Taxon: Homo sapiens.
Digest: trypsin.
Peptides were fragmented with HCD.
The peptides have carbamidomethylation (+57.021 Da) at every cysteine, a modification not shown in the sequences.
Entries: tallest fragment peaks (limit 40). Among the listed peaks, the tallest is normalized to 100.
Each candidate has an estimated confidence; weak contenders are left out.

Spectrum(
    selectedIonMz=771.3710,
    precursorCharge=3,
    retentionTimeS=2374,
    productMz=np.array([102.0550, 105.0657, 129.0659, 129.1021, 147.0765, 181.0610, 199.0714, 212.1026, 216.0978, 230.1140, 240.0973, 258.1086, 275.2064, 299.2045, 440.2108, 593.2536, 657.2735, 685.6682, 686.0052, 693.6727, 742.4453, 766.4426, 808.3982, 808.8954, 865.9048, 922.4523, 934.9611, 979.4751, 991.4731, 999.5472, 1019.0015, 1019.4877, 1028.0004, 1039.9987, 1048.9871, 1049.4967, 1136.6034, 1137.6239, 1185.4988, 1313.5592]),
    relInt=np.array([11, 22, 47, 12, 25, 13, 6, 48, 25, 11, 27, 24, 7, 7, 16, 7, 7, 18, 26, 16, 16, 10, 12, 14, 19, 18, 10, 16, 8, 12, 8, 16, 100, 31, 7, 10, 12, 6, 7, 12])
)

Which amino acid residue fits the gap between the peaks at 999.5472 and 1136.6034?
A difference of 137.0562 is observed; it matches histidine (H), residue mass 137.0589.

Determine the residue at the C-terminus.
That is lysine (K).

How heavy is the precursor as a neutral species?
Neutral mass: 2311.091 Da; formula: (m/z − 1.00728) × 3.

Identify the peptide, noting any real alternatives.
[+42.0106]-SQPNLDTCAFHEQPELQKK
Assignment confidence: 99%

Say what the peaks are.
102.0550 a1+ | 129.1021 y1-H2O+ | 212.1026 internal-PN | 230.1140 a2+ | 240.0973 b2-H2O+ | 258.1086 b2+ | 275.2064 y2+ | 440.2108 internal-PNLD | 685.6682 y17+++ | 686.0052 y17+++ isotope | 742.4453 y6+ | 808.3982 y13++ | 808.8954 y13++ isotope | 865.9048 y14++ | 922.4523 y15++ | 979.4751 y16++ | 999.5472 y8+ | 1019.0015 y17-H2O++ | 1019.4877 y17-NH3++ | 1028.0004 y17++ | 1136.6034 y9+ | 1313.5592 b11+